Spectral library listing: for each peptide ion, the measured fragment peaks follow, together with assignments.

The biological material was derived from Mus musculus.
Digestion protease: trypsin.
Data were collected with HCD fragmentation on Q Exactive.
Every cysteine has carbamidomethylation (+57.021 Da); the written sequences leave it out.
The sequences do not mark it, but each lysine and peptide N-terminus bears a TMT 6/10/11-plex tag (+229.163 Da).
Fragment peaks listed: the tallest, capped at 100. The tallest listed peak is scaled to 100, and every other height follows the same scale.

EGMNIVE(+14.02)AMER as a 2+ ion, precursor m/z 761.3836
- mz 101.071 intensity 2
- mz 102.056 intensity 5 immonium E
- mz 104.053 intensity 5 immonium M
- mz 110.072 intensity 48
- mz 112.087 intensity 7 immonium R-NH3
- mz 113.071 intensity 4
- mz 115.087 intensity 4
- mz 116.071 intensity 18
- mz 120.081 intensity 13
- mz 136.076 intensity 12
- mz 141.066 intensity 2
- mz 157.109 intensity 4 y_1-H2O
- mz 158.093 intensity 12 y_1-NH3
- mz 167.082 intensity 4
- mz 169.098 intensity 2
- mz 169.134 intensity 2
- mz 172.072 intensity 2
- mz 173.150 intensity 4
- mz 175.119 intensity 57 y_1
- mz 175.157 intensity 6
- mz 176.160 intensity 7
- mz 181.097 intensity 2
- mz 185.092 intensity 2
- mz 186.153 intensity 6
- mz 187.108 intensity 2
- mz 188.160 intensity 12
- mz 197.092 intensity 2
- mz 197.103 intensity 2
- mz 199.181 intensity 4
- mz 212.103 intensity 2
- mz 213.087 intensity 6
- mz 226.119 intensity 5
- mz 227.103 intensity 6
- mz 229.167 intensity 2
- mz 230.159 intensity 2
- mz 230.170 intensity 100 whole tag
- mz 243.134 intensity 5
- mz 248.181 intensity 5
- mz 252.098 intensity 4
- mz 261.091 intensity 3
- mz 262.151 intensity 9
- mz 269.125 intensity 4
- mz 287.135 intensity 5 y_2-NH3
- mz 288.203 intensity 9
- mz 304.162 intensity 3 y_2
- mz 313.244 intensity 2
- mz 314.171 intensity 2 internal VE(+14.02)A
- mz 315.260 intensity 2
- mz 331.218 intensity 22 a_1
- mz 344.214 intensity 4
- mz 345.225 intensity 9
- mz 359.213 intensity 19 b_1
- mz 367.229 intensity 2
- mz 376.276 intensity 30
- mz 386.261 intensity 2
- mz 387.705 intensity 8
- mz 400.164 intensity 3
- mz 415.251 intensity 12
- mz 416.235 intensity 13 b_2
- mz 418.176 intensity 4 y_3-NH3
- mz 435.204 intensity 2 y_3
- mz 437.238 intensity 8
- mz 447.313 intensity 34
- mz 480.316 intensity 4
- mz 489.213 intensity 2 y_4-NH3
- mz 506.240 intensity 5 y_4
- mz 519.280 intensity 5 a_3
- mz 528.335 intensity 13
- mz 547.276 intensity 7 b_3
- mz 560.398 intensity 10
- mz 564.301 intensity 2
- mz 587.316 intensity 2
- mz 627.403 intensity 11
- mz 633.321 intensity 6 a_4
- mz 649.298 intensity 6 y_5
- mz 661.318 intensity 46 b_4
- mz 696.422 intensity 7
- mz 714.435 intensity 11
- mz 746.407 intensity 12 a_5
- mz 748.364 intensity 4 y_6
- mz 752.874 intensity 3 precursor-NH3²⁺
- mz 774.402 intensity 34 b_5
- mz 861.450 intensity 5 y_7
- mz 873.472 intensity 27 b_6
- mz 945.447 intensity 4
- mz 975.497 intensity 8 y_8
- mz 977.507 intensity 2
- mz 980.996 intensity 2
- mz 981.992 intensity 2
- mz 1016.528 intensity 10 b_7
- mz 1046.541 intensity 2
- mz 1087.561 intensity 6 b_8
- mz 1163.552 intensity 11 y_10
- mz 1292.594 intensity 2
- mz 1293.585 intensity 3
- mz 1347.626 intensity 4
- mz 1349.617 intensity 2
- mz 1363.634 intensity 5
- mz 1364.640 intensity 19
- mz 1365.635 intensity 23
Match probability: 0.90

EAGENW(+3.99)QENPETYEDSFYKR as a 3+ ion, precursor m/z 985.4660
- mz 101.071 intensity 4 immonium Q
- mz 102.055 intensity 4 immonium E
- mz 116.071 intensity 4
- mz 120.045 intensity 5
- mz 132.044 intensity 4
- mz 136.076 intensity 10 immonium Y
- mz 146.060 intensity 21
- mz 173.071 intensity 9
- mz 173.150 intensity 4
- mz 174.055 intensity 27
- mz 175.119 intensity 28 y_1
- mz 175.156 intensity 4
- mz 176.160 intensity 8
- mz 186.153 intensity 7
- mz 187.071 intensity 5 internal GE
- mz 188.160 intensity 14
- mz 191.082 intensity 7
- mz 195.077 intensity 6
- mz 199.108 intensity 7 internal PE-CO
- mz 207.113 intensity 7
- mz 212.103 intensity 5 internal NP
- mz 226.083 intensity 7
- mz 227.103 intensity 17 internal PE
- mz 230.170 intensity 100 whole tag
- mz 237.124 intensity 6
- mz 239.082 intensity 5
- mz 240.098 intensity 5 internal QE-H2O
- mz 241.082 intensity 4
- mz 258.109 intensity 7 internal QE
- mz 284.103 intensity 9
- mz 288.098 intensity 5
- mz 305.125 intensity 4 internal NW(+3.99)
- mz 308.661 intensity 4
- mz 310.140 intensity 12 internal PET-H2O
- mz 315.260 intensity 4
- mz 328.151 intensity 8 internal PET
- mz 331.218 intensity 28 a_1
- mz 343.254 intensity 7
- mz 359.213 intensity 53 b_1
- mz 372.152 intensity 4 internal QEN
- mz 376.276 intensity 8
- mz 402.255 intensity 11 a_2
- mz 430.250 intensity 37 b_2
- mz 451.716 intensity 4
- mz 452.209 intensity 4
- mz 460.721 intensity 4
- mz 465.274 intensity 87 y_5²⁺
- mz 487.272 intensity 27 b_3
- mz 502.319 intensity 5
- mz 515.352 intensity 5 y_2-NH3
- mz 522.789 intensity 11 y_6²⁺
- mz 532.378 intensity 6 y_2
- mz 588.319 intensity 16 a_4
- mz 616.314 intensity 47 b_4
- mz 635.406 intensity 5
- mz 669.343 intensity 4
- mz 671.394 intensity 4
- mz 672.406 intensity 6
- mz 675.380 intensity 4
- mz 678.415 intensity 8 y_3-NH3
- mz 681.409 intensity 4
- mz 688.372 intensity 5
- mz 695.441 intensity 5 y_3
- mz 702.362 intensity 5 a_5
- mz 712.347 intensity 6 b_5-H2O
- mz 719.366 intensity 10 y_9²⁺
- mz 719.866 intensity 11 y_9²⁺ 13C
- mz 729.374 intensity 11
- mz 730.358 intensity 42 b_5
- mz 747.384 intensity 45
- mz 771.414 intensity 4
- mz 772.411 intensity 7
- mz 773.428 intensity 5
- mz 774.422 intensity 8
- mz 832.413 intensity 22 y_11²⁺
- mz 832.913 intensity 25 y_11²⁺ 13C
- mz 842.501 intensity 4 y_4
- mz 869.509 intensity 5
- mz 881.425 intensity 4
- mz 889.435 intensity 8 y_12²⁺
- mz 912.517 intensity 5 y_5-NH3
- mz 920.431 intensity 22 b_6
- mz 929.542 intensity 31 y_5
- mz 937.456 intensity 6
- mz 958.182 intensity 4
- mz 964.186 intensity 6
- mz 979.796 intensity 10 precursor-NH3³⁺
- mz 1027.543 intensity 5 y_6-NH3
- mz 1044.566 intensity 9 y_6
- mz 1048.492 intensity 13 b_7
- mz 1149.536 intensity 5 a_8
- mz 1173.607 intensity 5 y_7
- mz 1177.533 intensity 10 b_8
- mz 1274.554 intensity 7 b_9-NH3
- mz 1291.577 intensity 16 b_9
- mz 1336.677 intensity 10 y_8
- mz 1399.649 intensity 5
- mz 1437.724 intensity 9 y_9
- mz 1663.819 intensity 7 y_11
- mz 1665.810 intensity 4
Match probability: 0.90